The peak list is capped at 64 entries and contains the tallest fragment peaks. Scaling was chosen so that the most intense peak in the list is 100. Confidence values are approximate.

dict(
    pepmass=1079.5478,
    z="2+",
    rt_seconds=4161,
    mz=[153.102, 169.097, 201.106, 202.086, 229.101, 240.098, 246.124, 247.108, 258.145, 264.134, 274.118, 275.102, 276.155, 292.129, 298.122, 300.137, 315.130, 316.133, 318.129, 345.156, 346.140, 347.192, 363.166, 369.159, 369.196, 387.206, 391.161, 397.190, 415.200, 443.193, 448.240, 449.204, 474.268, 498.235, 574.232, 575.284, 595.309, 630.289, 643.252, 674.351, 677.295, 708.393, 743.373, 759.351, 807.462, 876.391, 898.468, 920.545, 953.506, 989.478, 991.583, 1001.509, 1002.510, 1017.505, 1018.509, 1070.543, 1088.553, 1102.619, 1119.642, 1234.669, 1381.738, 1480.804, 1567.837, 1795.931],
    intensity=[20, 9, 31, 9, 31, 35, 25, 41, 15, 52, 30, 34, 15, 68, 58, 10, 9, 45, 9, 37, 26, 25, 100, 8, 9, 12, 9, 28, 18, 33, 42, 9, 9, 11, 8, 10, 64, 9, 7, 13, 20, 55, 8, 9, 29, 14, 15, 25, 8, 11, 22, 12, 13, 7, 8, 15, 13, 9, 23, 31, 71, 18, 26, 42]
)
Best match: QYAPMSVFDQALVIFTAEK, probability 99%
Formula: C100H152N22O29S
Precursor mass error: -0.3 ppm
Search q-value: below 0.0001
Source protein: ATP synthase subunit alpha (atpA, B6EHT9)
Protein positions: 435-453
Precursor neutral mass: 2157.081 Da
Order taken from the database: Q1-Y2, P4-M5, E18-K19
Labelled peaks:
* 169.10 = int. AP
* 201.11 = int. PM-CO
* 229.10 = int. PM
* 258.15 = y2-H2O+
* 264.13 = a2+
* 274.12 = b2-H2O+
* 275.10 = b2-NH3+
* 276.16 = y2+
* 292.13 = b2+
* 298.12 = int. PMS-H2O
* 300.14 = int. APM
* 315.13 = int. DQA
* 316.13 = int. PMS
* 345.16 = b3-H2O+
* 346.14 = b3-NH3+
* 347.19 = y3+
* 363.17 = b3+
* 391.16 = int. FDQ
* 415.20 = int. PMSV
* 443.19 = b4-NH3+
* 448.24 = y4+
* 449.20 = int. SVFD
* 574.23 = b5-NH3+
* 595.31 = y5+
* 677.30 = int. PMSVFD
* 708.39 = y6+
* 759.35 = b7-H2O+
* 807.46 = y7+
* 898.47 = y16++
* 920.55 = y8+
* 991.58 = y9+
* 1070.54 = prec-H2O++
* 1102.62 = y10-NH3+
* 1119.64 = y10+
* 1234.67 = y11+
* 1381.74 = y12+
* 1480.80 = y13+
* 1567.84 = y14+
* 1795.93 = y16+

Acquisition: The sample was sourced from Aliivibrio salmonicida LFI1238. Experimental condition: strain: LFI1238; medium: minimal medium with 1% beta-chitin as sole carbon source; time: mid-exponential phase. Digestion of the proteins employed trypsin. The instrument was Q Exactive, and the fragmentation method was HCD.